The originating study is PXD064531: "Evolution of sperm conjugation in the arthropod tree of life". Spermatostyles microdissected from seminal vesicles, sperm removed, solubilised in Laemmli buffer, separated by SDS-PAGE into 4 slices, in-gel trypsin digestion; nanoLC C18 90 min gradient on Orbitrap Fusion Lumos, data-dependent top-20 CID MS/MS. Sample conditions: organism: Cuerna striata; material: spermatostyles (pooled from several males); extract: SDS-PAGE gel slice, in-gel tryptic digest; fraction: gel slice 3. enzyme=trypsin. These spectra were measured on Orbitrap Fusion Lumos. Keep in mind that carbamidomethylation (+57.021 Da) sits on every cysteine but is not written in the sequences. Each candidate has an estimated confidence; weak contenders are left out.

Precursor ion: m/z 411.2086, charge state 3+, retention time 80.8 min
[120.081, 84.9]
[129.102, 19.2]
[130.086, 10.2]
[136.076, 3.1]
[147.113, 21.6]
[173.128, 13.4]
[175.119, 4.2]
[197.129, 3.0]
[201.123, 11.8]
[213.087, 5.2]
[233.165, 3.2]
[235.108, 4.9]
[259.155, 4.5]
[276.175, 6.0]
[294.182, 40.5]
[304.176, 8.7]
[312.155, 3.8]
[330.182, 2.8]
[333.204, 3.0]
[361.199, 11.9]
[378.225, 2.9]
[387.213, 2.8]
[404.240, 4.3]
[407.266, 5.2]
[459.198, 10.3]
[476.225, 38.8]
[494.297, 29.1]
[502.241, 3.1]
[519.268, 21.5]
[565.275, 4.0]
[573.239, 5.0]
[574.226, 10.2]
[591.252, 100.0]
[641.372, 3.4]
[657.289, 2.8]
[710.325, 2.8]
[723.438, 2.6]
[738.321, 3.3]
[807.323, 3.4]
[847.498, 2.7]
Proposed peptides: {"RFGDDFSIFK": "secure"}
Mods: none | Precursor mass error: +0.5 ppm | Explained intensity: 84% | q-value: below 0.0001 | Observed mass: 1230.604 Da
Labelled peaks:
147.113,y1
294.182,y2
407.266,y3
494.297,y4
641.372,y5
304.176,b2
361.199,b3
476.225,b4
591.252,b5
738.321,b6
129.102,y1-H2O
130.086,y1-NH3
459.198,b4-NH3
573.239,b5-H2O
574.226,b5-NH3
333.204,a3
710.325,a6
173.128,int(SI-CO)
201.123,int(SI)
235.108,int(FS)
120.081,imm(F)